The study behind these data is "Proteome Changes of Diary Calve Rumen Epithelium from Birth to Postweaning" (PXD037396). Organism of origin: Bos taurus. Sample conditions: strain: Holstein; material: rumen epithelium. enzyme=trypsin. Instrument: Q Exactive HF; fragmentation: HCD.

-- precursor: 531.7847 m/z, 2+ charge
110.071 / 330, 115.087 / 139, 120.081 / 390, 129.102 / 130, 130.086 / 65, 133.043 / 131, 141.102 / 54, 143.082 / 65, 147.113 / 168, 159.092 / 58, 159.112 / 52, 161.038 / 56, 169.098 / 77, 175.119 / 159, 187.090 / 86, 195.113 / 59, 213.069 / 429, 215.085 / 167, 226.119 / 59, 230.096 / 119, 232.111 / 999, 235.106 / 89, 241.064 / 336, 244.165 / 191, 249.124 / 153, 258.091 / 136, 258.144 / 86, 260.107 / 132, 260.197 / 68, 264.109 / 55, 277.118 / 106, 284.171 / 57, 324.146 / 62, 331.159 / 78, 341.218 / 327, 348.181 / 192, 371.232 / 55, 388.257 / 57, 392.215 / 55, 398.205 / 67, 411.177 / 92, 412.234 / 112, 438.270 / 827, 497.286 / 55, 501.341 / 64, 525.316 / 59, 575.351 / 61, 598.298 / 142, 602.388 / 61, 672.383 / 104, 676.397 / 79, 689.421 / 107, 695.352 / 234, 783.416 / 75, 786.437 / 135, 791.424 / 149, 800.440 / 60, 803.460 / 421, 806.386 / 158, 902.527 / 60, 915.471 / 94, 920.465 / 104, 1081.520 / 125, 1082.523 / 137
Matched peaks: 129.102 [y1-H2O], 130.086 [y1-NH3], 133.043 [a1], 147.113 [y1], 232.111 [a2], 260.107 [b2], 260.197 [y2], 371.232 [y3-NH3], 388.257 [y3], 501.341 [y4], 602.388 [y5], 689.421 [y6], 786.437 [y7-NH3], 803.460 [y7], 902.527 [y8]
Likeliest peptide: C[Carbamidomethyl]VNSTLQIK (0.99)
Modifications: carbamidomethylation on C1; Matched intensity: 28%; Backbone bonds with an ion: 8 of 8; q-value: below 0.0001; Protein match: Adenylyl cyclase-associated protein 1 (CAP1, Q3SYV4); Taxon: Bos taurus